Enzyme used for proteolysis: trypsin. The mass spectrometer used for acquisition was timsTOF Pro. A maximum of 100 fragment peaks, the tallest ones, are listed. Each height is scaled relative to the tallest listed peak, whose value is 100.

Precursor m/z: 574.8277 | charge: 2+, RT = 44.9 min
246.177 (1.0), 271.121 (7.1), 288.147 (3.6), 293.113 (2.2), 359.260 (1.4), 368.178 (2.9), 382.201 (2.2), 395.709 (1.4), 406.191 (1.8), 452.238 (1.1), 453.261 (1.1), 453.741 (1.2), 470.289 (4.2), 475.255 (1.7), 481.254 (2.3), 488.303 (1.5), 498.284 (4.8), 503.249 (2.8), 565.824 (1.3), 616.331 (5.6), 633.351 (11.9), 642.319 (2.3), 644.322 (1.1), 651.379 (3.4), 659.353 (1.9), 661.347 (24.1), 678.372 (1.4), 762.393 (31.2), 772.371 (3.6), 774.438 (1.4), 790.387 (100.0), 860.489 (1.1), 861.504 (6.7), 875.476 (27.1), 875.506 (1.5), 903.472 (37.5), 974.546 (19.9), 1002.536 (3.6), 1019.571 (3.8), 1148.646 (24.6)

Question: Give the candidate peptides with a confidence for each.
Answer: MRPLYELVK, 99%

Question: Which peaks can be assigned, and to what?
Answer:
  246.177 y2+
  271.121 b2-NH3+
  288.147 b2+
  293.113 int. YE
  359.260 y3+
  368.178 b3-NH3+
  452.238 b7++
  470.289 y4-H2O+
  481.254 b4-NH3+
  488.303 y4+
  498.284 b4+
  503.249 int. PLYE
  565.824 p-H2O++
  616.331 int. PLYEL
  633.351 y5-H2O+
  644.322 b5-NH3+
  661.347 b5+
  762.393 a6+
  772.371 b6-H2O+
  790.387 b6+
  861.504 y7+
  875.476 a7+
  903.472 b7+
  974.546 a8+
  1002.536 b8+
  1148.646 p+

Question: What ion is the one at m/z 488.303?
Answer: At m/z 488.303 the ion is y4+, which denotes the last 4 residues (ELVK), charge 1+.